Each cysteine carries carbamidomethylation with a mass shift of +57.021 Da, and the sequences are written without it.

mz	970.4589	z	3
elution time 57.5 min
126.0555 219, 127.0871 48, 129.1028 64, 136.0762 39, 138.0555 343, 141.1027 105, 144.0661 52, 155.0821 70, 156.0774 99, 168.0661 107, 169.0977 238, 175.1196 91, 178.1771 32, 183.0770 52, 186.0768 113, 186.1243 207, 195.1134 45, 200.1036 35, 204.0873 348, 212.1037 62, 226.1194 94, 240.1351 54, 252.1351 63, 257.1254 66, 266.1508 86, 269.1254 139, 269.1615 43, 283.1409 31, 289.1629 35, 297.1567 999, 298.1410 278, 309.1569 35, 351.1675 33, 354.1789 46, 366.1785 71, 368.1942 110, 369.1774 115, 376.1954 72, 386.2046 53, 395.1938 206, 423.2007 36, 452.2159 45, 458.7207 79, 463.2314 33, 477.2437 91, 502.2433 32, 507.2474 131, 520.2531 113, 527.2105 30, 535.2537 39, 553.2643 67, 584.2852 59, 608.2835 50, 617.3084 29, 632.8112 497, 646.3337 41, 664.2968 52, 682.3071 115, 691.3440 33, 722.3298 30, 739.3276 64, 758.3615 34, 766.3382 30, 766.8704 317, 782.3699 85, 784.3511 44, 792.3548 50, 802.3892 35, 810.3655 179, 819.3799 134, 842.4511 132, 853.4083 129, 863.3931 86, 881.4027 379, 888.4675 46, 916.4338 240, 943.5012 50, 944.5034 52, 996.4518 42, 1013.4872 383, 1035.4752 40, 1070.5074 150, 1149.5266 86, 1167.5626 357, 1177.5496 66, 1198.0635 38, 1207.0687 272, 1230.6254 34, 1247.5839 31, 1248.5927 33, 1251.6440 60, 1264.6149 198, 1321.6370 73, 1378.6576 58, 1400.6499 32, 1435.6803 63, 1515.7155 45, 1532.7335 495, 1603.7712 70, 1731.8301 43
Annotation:
  175.1196 y1 +R
  289.1629 y2 +N
  376.1954 y3 +S
  477.2437 y4 +T
  608.2835 y5 +M
  722.3298 y6 +N
  819.3799 y7 +P
  916.4338 y8 +P
  458.7207 y8++
  1013.4872 y9 +P
  507.2474 y9++
  1070.5074 y10 +G
  1167.5626 y11 +P
  584.2852 y11++
  1264.6149 y12 +P
  632.8112 y12++
  1321.6370 y13 +G
  1378.6576 y14 +G
  1435.6803 y15 +G
  1532.7335 y16 +P
  766.8704 y16++
  1603.7712 y17 +A
  802.3892 y17++
  1731.8301 y19 +GA
  1207.0687 y26++
  298.1410 b3 +[Acetyl]-SAP
  369.1774 b4 +A
  691.3440 b7 +QPP
  996.4518 y9-NH3
  1247.5839 y12-NH3
  1515.7155 y16-NH3
  758.3615 y16-NH3++
  1198.0635 y26-H2O++
  183.0770 b2-H2O
  351.1675 b4-H2O
  127.0871 internal PG-CO
  141.1027 internal AP-CO
  155.0821 internal PG
  169.0977 internal AP
  195.1134 internal PP
  200.1036 internal AQ
  212.1037 internal PN
  226.1194 internal QP
  240.1351 internal APA
  252.1351 internal GPP
  269.1254 internal PGGG
  283.1409 internal APGG
  297.1567 internal PAQ
  309.1569 internal PPN
  366.1785 internal PGGGP
  368.1942 internal APAQ
  463.2314 internal PGGGPP
  553.2643 internal PPTEGA
  1248.5927 y12-NH3 isotope
First choice: [Acetyl]-SAPAQPPTEGAEGAAPGGGPPGPPPNMTSNR - near certain
Theoretical neutral mass: 2908.3410 Da
Mass error: +4.8 ppm
Explained intensity: 62%
Protein: Vesicle-associated membrane protein 1 (VAMP1, Q0V7N0)
Location: 2-32
Measured neutral mass: 2908.355 Da

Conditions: Sample conditions: organism: Mus musculus; material: brain; treatment: untreated; extract: MAX glycopeptide enrichment. Enzymatic digestion was performed using trypsin. Run on Orbitrap Fusion Lumos, fragmented with HCD.